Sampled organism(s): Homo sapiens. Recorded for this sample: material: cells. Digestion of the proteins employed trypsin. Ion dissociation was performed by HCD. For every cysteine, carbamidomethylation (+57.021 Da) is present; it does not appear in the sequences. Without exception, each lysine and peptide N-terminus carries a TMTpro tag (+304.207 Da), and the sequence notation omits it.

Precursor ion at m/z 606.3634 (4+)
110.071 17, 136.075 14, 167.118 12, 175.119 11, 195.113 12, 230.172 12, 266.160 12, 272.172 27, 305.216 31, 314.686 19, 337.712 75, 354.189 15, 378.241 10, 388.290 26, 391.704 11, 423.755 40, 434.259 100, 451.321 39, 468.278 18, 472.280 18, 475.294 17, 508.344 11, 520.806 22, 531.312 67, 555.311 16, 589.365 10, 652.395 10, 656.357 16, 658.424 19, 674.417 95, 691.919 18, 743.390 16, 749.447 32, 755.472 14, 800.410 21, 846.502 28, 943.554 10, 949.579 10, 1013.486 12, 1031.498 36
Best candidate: EPPPPQKPPPPNSK
Confidence: 99%
Not ruled out: none
PTMs: only the fixed ones
Calculated mass: 2421.4202 Da
Species: Homo sapiens
Observed mass: 2421.424 Da
Stretches of unproven order: P3-K7, N12-S13
Fragment annotation: 305.22 whole tag, 423.76 y5++, 434.26 b1, 451.32 y1, 472.28 y6++, 520.81 y7++, 531.31 b2, 652.40 y3, 658.42 int(PQK), 691.92 b7++, 749.45 y4, 755.47 int(PPQK), 846.50 y5, 943.55 y6, 949.58 int(PPPPQK)